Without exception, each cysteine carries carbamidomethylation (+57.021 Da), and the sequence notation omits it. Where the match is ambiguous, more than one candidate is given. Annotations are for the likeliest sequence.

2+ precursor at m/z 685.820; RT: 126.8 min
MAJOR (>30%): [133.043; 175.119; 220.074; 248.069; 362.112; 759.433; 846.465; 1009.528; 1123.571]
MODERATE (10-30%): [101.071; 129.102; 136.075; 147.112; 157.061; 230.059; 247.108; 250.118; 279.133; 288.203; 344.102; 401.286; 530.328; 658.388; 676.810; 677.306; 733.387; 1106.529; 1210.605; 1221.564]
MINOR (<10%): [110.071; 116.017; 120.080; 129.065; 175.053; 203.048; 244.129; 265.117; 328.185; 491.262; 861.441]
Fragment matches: 175.119 = y1, 288.203 = y2, 401.286 = y3, 530.328 = y4, 658.388 = y5, 759.433 = y6, 846.465 = y7, 1009.528 = y8, 1123.571 = y9, 1210.605 = y10, 248.069 = b2, 362.112 = b3, 230.059 = b2-H2O, 344.102 = b3-H2O, 133.043 = a1, 220.074 = a2, 676.810 = precursor-H2O^2, 677.306 = precursor-NH3^2, 101.071 = Imm-Q, 136.075 = Imm-Y
Best match: CSNYSTQELLR
Match confidence: 99%
Runners-up: none in contention
PTMs: only the fixed ones; Calculated monoisotopic mass: 1369.6296 Da; Source protein: Dynamin-1-like protein (DNM1L, O00429); Protein positions: 446-456

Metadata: Derived from Homo sapiens. Experimental condition: fraction: 10. Acquired with HCD fragmentation.